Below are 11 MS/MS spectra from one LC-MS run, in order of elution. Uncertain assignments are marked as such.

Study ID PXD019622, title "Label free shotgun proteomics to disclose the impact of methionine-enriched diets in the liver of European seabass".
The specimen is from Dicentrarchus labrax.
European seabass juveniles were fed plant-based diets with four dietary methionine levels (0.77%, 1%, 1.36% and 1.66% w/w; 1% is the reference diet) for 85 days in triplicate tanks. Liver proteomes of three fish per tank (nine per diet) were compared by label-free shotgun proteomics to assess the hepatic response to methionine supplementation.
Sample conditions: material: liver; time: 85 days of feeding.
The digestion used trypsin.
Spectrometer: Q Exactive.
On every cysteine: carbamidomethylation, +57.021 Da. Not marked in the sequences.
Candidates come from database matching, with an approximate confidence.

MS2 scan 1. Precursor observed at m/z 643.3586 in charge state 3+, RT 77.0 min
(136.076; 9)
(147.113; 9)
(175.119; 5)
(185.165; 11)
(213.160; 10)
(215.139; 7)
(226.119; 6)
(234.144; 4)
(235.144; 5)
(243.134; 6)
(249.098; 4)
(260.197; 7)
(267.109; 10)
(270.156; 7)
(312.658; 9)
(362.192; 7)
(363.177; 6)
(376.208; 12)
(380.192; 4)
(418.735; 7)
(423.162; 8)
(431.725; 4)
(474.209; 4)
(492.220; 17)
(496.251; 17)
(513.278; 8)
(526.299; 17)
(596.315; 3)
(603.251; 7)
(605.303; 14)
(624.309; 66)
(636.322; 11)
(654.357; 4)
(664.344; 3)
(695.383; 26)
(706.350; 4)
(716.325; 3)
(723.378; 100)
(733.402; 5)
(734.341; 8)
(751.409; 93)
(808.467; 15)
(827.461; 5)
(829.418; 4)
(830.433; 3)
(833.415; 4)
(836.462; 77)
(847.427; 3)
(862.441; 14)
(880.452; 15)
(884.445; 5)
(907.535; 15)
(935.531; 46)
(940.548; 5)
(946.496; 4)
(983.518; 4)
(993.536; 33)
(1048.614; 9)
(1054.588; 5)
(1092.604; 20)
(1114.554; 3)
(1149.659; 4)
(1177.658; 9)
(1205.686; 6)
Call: unassigned

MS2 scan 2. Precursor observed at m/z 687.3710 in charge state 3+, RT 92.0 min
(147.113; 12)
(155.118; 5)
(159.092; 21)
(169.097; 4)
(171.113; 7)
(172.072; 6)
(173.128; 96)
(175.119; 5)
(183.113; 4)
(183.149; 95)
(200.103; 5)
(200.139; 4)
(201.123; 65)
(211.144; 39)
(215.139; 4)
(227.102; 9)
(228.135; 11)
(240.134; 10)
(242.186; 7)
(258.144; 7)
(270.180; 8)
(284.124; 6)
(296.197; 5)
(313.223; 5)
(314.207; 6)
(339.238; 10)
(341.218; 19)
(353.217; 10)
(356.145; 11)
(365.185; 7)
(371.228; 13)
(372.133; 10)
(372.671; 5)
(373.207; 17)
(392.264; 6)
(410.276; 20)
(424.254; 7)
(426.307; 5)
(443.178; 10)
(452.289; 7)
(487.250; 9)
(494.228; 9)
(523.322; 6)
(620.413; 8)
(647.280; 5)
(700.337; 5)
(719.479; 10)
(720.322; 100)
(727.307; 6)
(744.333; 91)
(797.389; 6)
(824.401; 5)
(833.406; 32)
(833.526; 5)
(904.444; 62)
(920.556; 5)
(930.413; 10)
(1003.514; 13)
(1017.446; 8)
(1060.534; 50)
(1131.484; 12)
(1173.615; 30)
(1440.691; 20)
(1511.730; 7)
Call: no peptide assigned

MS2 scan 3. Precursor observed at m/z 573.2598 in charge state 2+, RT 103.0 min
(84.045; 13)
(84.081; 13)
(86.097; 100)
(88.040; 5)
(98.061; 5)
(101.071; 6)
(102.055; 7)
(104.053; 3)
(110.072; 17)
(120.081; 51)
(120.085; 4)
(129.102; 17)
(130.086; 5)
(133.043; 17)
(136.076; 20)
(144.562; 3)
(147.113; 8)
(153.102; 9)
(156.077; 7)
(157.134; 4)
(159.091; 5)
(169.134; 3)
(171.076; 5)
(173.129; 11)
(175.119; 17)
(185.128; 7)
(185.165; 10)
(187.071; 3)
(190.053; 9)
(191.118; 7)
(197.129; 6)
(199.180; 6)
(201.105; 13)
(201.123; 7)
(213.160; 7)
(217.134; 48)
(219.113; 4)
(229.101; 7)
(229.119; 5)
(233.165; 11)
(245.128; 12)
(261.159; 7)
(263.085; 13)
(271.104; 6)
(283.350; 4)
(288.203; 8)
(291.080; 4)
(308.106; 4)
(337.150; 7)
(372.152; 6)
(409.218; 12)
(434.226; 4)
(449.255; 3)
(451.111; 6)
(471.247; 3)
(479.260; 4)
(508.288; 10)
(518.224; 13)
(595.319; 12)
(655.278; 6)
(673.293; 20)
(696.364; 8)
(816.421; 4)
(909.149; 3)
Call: unknown

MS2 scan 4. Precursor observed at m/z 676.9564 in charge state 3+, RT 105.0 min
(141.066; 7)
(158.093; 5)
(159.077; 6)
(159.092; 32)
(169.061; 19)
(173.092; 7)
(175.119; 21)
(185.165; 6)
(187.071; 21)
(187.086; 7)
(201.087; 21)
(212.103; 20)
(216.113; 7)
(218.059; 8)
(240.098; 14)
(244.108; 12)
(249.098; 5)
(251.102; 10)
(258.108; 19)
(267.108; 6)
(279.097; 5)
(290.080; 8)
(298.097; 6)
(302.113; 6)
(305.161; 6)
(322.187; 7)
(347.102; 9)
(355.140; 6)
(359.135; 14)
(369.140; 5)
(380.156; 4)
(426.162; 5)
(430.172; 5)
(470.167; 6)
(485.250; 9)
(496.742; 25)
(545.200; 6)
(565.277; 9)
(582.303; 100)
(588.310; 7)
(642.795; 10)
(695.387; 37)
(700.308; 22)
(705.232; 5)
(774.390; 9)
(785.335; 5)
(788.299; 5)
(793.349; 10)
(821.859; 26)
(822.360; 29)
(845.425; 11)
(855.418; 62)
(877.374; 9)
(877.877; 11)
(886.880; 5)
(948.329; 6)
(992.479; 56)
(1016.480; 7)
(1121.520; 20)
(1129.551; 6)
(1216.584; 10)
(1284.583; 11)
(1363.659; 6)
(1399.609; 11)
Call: unknown
Part of the spectrum fits: IGCEVIAASVDSHFSHFAWTNTPR, charge 4, m/z 676.32; its peaks: 175.119: y1; 588.310: y5; 774.390: y6; 845.425: y7; 1129.551: y9; 1216.584: y10; 1363.659: y11

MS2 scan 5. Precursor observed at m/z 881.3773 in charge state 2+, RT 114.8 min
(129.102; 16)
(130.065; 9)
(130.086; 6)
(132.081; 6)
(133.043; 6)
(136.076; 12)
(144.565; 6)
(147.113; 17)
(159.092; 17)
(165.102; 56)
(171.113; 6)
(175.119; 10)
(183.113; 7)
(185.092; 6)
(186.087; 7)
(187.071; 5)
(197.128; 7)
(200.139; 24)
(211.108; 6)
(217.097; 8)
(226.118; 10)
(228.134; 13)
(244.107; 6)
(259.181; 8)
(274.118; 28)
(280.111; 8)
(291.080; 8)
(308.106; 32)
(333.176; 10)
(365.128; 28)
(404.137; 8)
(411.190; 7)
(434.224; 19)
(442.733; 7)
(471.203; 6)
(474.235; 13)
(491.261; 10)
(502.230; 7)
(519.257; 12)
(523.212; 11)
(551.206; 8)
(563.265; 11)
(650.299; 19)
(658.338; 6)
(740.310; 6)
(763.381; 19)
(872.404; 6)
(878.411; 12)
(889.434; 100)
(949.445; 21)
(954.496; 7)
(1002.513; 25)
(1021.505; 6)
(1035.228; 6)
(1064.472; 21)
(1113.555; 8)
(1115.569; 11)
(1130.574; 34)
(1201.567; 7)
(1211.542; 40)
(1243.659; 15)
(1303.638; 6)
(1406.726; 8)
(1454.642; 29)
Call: unidentified

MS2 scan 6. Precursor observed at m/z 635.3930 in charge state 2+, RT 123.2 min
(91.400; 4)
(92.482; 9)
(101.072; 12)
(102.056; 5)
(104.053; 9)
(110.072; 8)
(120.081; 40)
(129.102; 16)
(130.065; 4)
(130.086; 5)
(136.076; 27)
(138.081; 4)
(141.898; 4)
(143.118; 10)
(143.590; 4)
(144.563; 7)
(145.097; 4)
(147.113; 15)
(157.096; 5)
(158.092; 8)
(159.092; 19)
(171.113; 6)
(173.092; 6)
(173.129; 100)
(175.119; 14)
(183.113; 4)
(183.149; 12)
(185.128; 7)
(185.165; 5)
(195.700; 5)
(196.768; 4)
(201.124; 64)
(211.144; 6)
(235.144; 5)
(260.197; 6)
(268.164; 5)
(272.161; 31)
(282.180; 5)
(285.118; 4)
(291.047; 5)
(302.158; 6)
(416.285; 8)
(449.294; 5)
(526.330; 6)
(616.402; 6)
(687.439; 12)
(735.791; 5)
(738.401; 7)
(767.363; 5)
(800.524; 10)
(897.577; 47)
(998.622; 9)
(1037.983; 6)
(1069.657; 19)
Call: unknown

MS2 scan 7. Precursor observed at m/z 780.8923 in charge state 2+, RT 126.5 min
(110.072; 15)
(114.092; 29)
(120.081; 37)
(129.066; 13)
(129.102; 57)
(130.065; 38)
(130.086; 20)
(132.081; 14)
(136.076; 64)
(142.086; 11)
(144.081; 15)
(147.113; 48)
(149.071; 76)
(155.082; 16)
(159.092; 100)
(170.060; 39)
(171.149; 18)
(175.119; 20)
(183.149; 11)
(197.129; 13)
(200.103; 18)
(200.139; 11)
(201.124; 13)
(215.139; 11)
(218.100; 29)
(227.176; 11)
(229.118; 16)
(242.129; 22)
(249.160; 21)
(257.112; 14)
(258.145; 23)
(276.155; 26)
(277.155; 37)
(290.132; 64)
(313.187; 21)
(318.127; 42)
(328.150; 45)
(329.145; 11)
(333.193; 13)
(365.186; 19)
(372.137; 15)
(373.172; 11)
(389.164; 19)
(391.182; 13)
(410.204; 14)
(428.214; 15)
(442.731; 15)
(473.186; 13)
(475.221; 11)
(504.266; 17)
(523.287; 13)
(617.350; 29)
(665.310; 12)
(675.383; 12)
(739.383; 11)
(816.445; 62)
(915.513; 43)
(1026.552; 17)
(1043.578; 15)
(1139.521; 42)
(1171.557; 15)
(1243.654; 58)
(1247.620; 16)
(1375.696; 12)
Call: no confident match

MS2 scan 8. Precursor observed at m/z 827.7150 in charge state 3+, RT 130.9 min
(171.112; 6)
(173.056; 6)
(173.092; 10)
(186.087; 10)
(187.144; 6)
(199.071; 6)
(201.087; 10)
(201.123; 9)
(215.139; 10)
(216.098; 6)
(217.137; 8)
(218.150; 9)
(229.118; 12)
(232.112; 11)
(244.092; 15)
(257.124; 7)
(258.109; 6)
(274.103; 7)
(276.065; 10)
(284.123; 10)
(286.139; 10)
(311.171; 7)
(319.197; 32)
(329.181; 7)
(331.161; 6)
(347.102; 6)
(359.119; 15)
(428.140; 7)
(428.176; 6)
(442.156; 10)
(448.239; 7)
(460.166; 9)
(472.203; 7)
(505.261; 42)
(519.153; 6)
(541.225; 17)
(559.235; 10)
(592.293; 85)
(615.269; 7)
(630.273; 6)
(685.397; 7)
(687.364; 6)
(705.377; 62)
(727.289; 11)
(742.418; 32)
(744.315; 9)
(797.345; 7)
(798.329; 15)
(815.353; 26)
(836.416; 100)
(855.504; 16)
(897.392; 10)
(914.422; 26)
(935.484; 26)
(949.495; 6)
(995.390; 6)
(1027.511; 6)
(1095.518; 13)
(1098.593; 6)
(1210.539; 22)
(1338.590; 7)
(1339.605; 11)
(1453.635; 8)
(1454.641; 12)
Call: unidentified

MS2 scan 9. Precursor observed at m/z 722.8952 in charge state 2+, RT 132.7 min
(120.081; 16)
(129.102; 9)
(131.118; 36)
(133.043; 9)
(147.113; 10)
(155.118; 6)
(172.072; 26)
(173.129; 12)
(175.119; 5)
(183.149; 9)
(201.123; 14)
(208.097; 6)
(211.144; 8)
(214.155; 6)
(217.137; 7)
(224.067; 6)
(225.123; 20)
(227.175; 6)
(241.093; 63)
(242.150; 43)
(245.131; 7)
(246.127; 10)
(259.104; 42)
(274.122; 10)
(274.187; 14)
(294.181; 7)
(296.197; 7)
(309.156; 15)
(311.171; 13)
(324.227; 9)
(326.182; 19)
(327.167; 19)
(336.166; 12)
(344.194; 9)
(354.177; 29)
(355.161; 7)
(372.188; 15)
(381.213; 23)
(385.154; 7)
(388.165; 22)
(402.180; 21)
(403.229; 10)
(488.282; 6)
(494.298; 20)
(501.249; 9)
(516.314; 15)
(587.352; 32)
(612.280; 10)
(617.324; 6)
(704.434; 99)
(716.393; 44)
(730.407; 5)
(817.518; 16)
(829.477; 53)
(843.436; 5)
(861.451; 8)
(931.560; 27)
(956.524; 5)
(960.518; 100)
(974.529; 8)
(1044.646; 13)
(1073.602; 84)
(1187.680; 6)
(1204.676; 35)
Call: SGLNINSISRVER - 30% or something unlisted - 70%
Peak assignments: 175.119: y1; 344.194: a4; 354.177: b4-18; 355.161: b4-17; 372.188: b4; 403.229: y3; 960.518: y8; 1073.602: y9
Another precursor seems to contribute: LQCLNIPILSFK, charge 2, m/z 723.41; its peaks: 147.113: y1; 242.150: b2; 294.181: y2; 381.213: y3; 402.180: b3; 494.298: y4; 704.434: y6; 817.518: y7; 931.560: y8; 1044.646: y9; 1204.676: y10

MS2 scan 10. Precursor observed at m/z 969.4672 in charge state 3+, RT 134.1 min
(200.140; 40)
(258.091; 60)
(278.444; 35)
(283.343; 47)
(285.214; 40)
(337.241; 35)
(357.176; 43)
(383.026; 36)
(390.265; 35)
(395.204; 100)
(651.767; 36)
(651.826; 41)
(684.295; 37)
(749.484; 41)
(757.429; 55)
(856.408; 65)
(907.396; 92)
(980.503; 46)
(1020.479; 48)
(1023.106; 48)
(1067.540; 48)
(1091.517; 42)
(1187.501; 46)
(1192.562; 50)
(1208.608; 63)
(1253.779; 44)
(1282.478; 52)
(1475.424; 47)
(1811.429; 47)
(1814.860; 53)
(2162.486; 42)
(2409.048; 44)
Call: TILFGRYELDTWYHSPYPEEYAR - 20% or GGVGGGSGGGGGDAGDRVCGSLARGRPHGGVGR - 5% or something unlisted - 75%
Peak assignments, taking the likeliest candidate: 907.396: y14^2+; 980.503: b8; 1208.608: b10

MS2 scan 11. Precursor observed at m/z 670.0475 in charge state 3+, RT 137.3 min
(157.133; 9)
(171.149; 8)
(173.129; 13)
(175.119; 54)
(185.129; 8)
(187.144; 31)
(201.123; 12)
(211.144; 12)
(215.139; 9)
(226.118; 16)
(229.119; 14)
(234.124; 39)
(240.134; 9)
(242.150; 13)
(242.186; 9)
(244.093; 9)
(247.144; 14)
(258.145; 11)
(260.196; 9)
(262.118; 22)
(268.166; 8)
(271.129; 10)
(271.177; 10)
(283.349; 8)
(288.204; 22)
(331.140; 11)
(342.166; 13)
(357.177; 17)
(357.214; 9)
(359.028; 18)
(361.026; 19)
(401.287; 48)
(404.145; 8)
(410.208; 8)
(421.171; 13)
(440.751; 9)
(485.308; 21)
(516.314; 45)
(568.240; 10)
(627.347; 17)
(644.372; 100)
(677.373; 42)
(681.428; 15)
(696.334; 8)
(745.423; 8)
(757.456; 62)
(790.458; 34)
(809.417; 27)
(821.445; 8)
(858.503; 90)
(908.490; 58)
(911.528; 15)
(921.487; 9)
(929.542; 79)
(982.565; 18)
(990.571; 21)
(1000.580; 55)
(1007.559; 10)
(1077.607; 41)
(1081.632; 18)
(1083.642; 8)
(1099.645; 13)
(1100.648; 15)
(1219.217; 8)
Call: no confident match